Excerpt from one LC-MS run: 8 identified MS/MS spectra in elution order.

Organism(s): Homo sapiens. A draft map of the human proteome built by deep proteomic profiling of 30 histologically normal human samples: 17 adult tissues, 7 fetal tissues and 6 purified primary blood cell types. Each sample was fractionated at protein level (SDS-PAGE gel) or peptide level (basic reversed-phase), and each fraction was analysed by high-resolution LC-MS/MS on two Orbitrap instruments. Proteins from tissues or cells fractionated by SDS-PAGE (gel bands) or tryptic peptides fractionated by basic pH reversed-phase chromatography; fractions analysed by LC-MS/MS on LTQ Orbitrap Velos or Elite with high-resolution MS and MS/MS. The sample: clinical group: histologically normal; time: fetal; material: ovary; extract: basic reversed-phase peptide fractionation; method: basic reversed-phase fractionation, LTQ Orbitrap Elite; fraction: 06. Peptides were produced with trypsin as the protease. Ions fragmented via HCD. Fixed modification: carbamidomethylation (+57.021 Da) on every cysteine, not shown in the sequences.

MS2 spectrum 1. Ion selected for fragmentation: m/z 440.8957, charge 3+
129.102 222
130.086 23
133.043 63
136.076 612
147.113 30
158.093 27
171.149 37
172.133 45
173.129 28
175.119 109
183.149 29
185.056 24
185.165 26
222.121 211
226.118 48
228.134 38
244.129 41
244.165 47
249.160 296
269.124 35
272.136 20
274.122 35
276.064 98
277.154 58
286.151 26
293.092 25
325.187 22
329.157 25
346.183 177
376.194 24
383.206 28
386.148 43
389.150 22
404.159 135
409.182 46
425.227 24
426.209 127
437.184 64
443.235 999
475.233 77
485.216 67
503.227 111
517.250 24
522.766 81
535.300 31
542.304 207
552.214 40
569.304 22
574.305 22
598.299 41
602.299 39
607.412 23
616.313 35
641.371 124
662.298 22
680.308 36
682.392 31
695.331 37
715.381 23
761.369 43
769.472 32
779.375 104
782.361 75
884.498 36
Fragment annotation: 175.12 (y1+), 346.18 (y3+), 443.24 (y4+), 222.12 (y4++), 542.30 (y5+), 641.37 (y6+), 769.47 (y7+), 884.50 (y8+), 522.77 (y9++), 277.15 (b2+), 437.18 (b3+), 552.21 (b4+), 680.31 (b5+), 779.38 (b6+), 158.09 (y1-NH3+), 272.14 (y2-NH3+), 329.16 (y3-NH3+), 425.23 (y4-H2O+), 426.21 (y4-NH3+), 662.30 (b5-H2O+), 761.37 (b6-H2O+), 249.16 (a2+), 244.13 (DK internal), 269.12 (PGN internal), 274.12 (LC internal), 276.06 (CD internal), 389.15 (LCD internal), 404.16 (CDK internal), 503.23 (CDKV internal), 133.04 (imm C(cam)), 136.08 (imm Y)
Suggested sequence: YLCDKVVPGNR
Confidence in the match: 0.99
Protein: DNA replication licensing factor MCM5 (MCM5, P33992)
Residues the ladder does not order: Y1-L2, G9-N10

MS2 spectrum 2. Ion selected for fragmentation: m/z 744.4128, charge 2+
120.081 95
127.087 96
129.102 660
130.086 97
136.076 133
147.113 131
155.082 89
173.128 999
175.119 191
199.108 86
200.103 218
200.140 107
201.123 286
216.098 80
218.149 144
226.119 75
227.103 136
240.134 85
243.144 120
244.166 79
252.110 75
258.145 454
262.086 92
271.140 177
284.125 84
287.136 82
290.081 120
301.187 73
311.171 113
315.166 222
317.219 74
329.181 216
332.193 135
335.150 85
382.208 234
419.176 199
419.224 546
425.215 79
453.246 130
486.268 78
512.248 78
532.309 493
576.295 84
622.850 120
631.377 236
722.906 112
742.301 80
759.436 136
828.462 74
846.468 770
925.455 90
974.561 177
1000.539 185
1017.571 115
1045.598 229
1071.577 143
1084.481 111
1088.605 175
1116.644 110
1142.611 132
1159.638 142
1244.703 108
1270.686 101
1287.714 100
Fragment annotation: 147.11 (y1+), 218.15 (y2+), 332.19 (y3+), 419.22 (y4+), 532.31 (y5+), 631.38 (y6+), 759.44 (y7+), 846.47 (y8+), 1017.57 (y9+), 1088.61 (y10+), 1159.64 (y11+), 201.12 (b2+), 258.15 (b3+), 329.18 (b4+), 1270.69 (b13+), 129.10 (y1-H2O+), 130.09 (y1-NH3+), 200.14 (y2-H2O+), 315.17 (y3-NH3+), 828.46 (y8-H2O+), 1000.54 (y9-NH3+), 1071.58 (y10-NH3+), 1142.61 (y11-NH3+), 240.13 (b3-H2O+), 311.17 (b4-H2O+), 382.21 (b5-H2O+), 453.25 (b6-H2O+), 173.13 (a2+), 301.19 (a4+), 200.10 (GAA internal), 216.10 (SQ internal), 243.14 (AK(carb) internal), 271.14 (GAAA internal), 486.27 (K(carb)SQV internal)
Suggested sequence: SIGAAAK(carb)SQVISNAK
Confidence in the match: 0.99
Protein: Heat shock 70 kDa protein 4 (HSPA4, P34932)
Residues the ladder does not order: S1-I2

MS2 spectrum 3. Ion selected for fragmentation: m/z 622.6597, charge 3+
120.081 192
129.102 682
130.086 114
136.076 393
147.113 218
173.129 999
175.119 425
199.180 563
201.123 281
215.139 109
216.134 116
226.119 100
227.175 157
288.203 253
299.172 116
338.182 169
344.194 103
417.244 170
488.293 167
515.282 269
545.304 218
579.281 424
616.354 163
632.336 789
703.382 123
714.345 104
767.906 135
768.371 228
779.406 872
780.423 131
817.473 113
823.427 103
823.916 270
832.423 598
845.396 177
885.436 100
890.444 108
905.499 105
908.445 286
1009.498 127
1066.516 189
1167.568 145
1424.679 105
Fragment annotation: 175.12 (y1+), 288.20 (y2+), 417.24 (y3+), 545.30 (y4+), 632.34 (y5+), 779.41 (y6+), 908.45 (y7+), 1009.50 (y8+), 1066.52 (y9+), 1167.57 (y10+), 227.18 (b2+), 890.44 (y7-H2O+), 768.37 (y13-NH3++), 199.18 (a2+), 173.13 (LS-CO internal), 201.12 (LS internal), 216.13 (SK internal), 344.19 (SKQ internal), 120.08 (imm F)
Suggested sequence: LLSKQETGTEFSQELR
Confidence in the match: 0.99
Protein: IQ calmodulin-binding motif-containing protein 1 (IQCB1, Q15051)
Residues the ladder does not order: S3-E6

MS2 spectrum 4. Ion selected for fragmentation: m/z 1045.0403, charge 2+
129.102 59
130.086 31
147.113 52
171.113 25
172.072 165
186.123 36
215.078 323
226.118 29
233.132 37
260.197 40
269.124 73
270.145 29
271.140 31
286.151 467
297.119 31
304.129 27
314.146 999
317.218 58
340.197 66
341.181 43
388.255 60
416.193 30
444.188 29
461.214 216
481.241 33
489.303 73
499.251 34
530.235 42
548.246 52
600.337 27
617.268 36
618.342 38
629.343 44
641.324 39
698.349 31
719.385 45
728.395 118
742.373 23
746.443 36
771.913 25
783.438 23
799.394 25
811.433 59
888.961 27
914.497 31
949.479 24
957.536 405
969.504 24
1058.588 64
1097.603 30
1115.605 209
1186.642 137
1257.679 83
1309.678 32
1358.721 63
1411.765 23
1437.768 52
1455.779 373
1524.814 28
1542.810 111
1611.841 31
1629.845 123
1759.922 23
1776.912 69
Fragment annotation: 147.11 (y1+), 260.20 (y2+), 317.22 (y3+), 388.26 (y4+), 489.30 (y5+), 618.34 (y6+), 746.44 (y7+), 957.54 (y9+), 1058.59 (y10+), 1115.61 (y11+), 1186.64 (y12+), 1257.68 (y13+), 629.34 (y13++), 1358.72 (y14+), 1455.78 (y15+), 728.40 (y15++), 1542.81 (y16+), 771.91 (y16++), 1629.85 (y17+), 1776.91 (y18+), 888.96 (y18++), 129.10 (y1-H2O+), 130.09 (y1-NH3+), 600.34 (y6-H2O+), 1097.60 (y11-H2O+), 1437.77 (y15-H2O+), 719.39 (y15-H2O++), 1524.81 (y16-H2O+), 1611.84 (y17-H2O+), 171.11 (GL internal), 270.15 (PTA internal), 340.20 (PNK internal), 341.18 (PTAA internal), 499.25 (PTAAGT internal), 641.32 (PNKETA internal)
Suggested sequence: (ac)-GNVFSSPTAAGTPNKETAGLK
Confidence in the match: 0.90
Protein: Caldesmon (CALD1, Q05682)
Residues the ladder does not order: G1-V3, P13-N14

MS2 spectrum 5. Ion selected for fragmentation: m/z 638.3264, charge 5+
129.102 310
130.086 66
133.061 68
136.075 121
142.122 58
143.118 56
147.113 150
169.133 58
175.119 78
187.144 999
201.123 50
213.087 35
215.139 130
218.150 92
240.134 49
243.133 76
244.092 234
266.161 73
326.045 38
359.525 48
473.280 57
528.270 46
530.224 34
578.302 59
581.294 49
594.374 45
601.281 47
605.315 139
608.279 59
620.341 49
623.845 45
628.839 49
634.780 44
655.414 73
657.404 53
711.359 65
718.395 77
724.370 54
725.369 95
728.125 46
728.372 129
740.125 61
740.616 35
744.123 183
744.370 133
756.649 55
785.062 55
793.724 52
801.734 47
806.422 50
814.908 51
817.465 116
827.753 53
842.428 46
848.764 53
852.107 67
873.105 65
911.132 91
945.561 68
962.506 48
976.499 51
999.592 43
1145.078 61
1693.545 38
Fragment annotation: 147.11 (y1+), 218.15 (y2+), 718.40 (y6+), 817.47 (y7+), 945.56 (y8+), 473.28 (y8++), 873.11 (y21+++), 215.14 (b2+), 129.10 (y1-H2O+), 130.09 (y1-NH3+), 201.12 (y2-NH3+), 187.14 (a2+)
Suggested sequence: TIDQIHKEAEM(ox)EEHREHIKVQQLMAK
Confidence in the match: 0.90
Protein: Eukaryotic translation initiation factor 4 gamma 1 (EIF4G1, Q04637)
Residues the ladder does not order: T1-I2, D3-I5, H6-I18, Q21-M24

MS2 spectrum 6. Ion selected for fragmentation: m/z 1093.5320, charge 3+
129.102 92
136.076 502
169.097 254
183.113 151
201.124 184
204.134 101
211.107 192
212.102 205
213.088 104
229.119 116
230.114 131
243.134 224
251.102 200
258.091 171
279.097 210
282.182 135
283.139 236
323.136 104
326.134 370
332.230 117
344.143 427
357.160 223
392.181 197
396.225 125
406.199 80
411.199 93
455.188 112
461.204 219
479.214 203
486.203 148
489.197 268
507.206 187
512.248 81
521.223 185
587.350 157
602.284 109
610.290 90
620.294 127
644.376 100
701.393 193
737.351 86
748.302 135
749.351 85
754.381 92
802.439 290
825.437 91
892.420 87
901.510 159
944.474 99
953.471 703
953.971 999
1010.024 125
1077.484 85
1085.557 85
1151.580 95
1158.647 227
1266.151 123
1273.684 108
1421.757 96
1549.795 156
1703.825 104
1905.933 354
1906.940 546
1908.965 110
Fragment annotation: 204.13 (y2+), 332.23 (y3+), 587.35 (y6+), 644.38 (y7+), 701.39 (y8+), 802.44 (y9+), 901.51 (y10+), 1158.65 (y12+), 1273.68 (y13+), 1549.80 (y15+), 1905.93 (y18+), 953.47 (y18++), 1010.02 (y19++), 229.12 (b2+), 344.14 (b3+), 507.21 (b4+), 620.29 (b5+), 129.10 (y1-H2O+), 944.47 (y18-H2O++), 1085.56 (y21-NH3++), 211.11 (b2-H2O+), 326.13 (b3-H2O+), 489.20 (b4-H2O+), 602.28 (b5-H2O+), 201.12 (a2+), 479.21 (a4+), 169.10 (PA internal), 212.10 (NP internal), 230.11 (TQ internal), 243.13 (LE internal), 251.10 (DY-CO internal), 258.09 (PC internal), 279.10 (DY internal), 282.18 (PAL internal), 283.14 (NPA internal), 357.16 (PCV internal), 392.18 (DYL internal), 396.23 (NPAL internal), 406.20 (YLE internal), 411.20 (QNPA internal), 486.20 (PCVE internal), 521.22 (DYLE internal), 748.30 (PCVEFD internal), 136.08 (imm Y), 953.97 (y18++ iso1), 1906.94 (y18+ iso1)
Suggested sequence: EVDYLETQNPALPCVEFDEKVTGGPGTKGK
Confidence in the match: 0.99
Protein: Olfactomedin-like protein 3 (OLFML3, Q9NRN5)
Residues the ladder does not order: E1-V2, E6-A11, P13-V15, E16-F17, E19-K20, P25-T27, G29-K30

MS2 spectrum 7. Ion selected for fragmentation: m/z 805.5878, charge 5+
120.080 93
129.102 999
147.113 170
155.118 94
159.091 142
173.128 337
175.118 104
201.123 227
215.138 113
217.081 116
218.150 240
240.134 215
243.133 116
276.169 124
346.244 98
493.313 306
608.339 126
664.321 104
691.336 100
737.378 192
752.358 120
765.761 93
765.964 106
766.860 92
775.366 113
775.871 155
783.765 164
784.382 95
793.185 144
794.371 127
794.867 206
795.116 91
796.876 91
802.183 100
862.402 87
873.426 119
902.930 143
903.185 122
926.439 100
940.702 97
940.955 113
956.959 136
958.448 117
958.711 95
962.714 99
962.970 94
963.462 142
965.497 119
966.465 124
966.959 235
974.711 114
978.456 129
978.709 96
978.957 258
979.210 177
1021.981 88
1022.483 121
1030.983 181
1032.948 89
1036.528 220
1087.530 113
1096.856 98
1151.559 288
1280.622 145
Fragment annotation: 147.11 (y1+), 218.15 (y2+), 346.24 (y3+), 493.31 (y4+), 608.34 (y5+), 737.38 (y6+), 965.50 (y8+), 1036.53 (y9+), 1151.56 (y10+), 752.36 (y13++), 873.43 (y15++), 966.47 (y16++), 1030.98 (y17++), 1087.53 (y18++), 1280.62 (y21++), 201.12 (b2+), 958.45 (b24+++), 129.10 (y1-H2O+), 1021.98 (y17-H2O++), 1022.48 (y17-NH3++), 173.13 (a2+), 802.18 (p-NH3^5), 120.08 (imm F), 159.09 (imm W), 966.96 (y16++ iso1)
Suggested sequence: LSSEDKETM(ox)EKAVEEKIEWLESHQDADIEDFKAK
Confidence in the match: 0.90
Protein: Endoplasmic reticulum chaperone BiP (HSPA5, P11021)
Residues the ladder does not order: L1-S2, S3-V13, E14-K16, L20-E21, S22-Q24, D27-I28

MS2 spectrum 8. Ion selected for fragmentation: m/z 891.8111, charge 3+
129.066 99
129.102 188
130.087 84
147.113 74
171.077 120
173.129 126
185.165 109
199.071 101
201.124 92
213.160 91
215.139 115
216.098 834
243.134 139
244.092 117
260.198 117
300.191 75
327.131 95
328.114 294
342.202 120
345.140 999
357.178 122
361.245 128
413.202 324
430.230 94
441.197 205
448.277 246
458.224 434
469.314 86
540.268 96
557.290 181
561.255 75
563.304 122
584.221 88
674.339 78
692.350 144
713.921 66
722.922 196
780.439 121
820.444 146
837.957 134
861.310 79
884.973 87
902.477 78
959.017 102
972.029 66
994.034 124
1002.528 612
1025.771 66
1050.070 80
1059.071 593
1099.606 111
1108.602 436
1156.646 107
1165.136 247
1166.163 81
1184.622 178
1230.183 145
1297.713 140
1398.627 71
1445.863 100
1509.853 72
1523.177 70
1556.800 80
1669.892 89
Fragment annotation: 147.11 (y1+), 260.20 (y2+), 361.25 (y3+), 448.28 (y4+), 563.30 (y5+), 692.35 (y6+), 820.44 (y7+), 722.92 (y12++), 780.44 (y13++), 837.96 (y14++), 902.48 (y15++), 959.02 (y16++), 1002.53 (y17++), 1059.07 (y18++), 1108.60 (y19++), 1165.14 (y20++), 216.10 (b2+), 345.14 (b3+), 458.22 (b4+), 557.29 (b5+), 129.10 (y1-H2O+), 130.09 (y1-NH3+), 674.34 (y6-H2O+), 713.92 (y12-H2O++), 1050.07 (y18-H2O++), 1099.61 (y19-H2O++), 1156.65 (y20-NH3++), 199.07 (b2-NH3+), 327.13 (b3-H2O+), 328.11 (b3-NH3+), 441.20 (b4-NH3+), 540.27 (b5-NH3+), 430.23 (a4+), 173.13 (LS-CO internal), 185.17 (LV-CO internal), 201.12 (LS internal), 213.16 (LV internal), 215.14 (TL internal), 243.13 (EL internal), 244.09 (NE internal), 300.19 (VLS internal), 342.20 (ELV internal), 357.18 (NEL internal)
Suggested sequence: TNELVLSLEDDERLLLKEDSTLK
Confidence in the match: 0.99
Protein: UPF0538 protein C2orf76 (C2orf76, Q3KRA6)
Residues the ladder does not order: T1-N2, E12-L16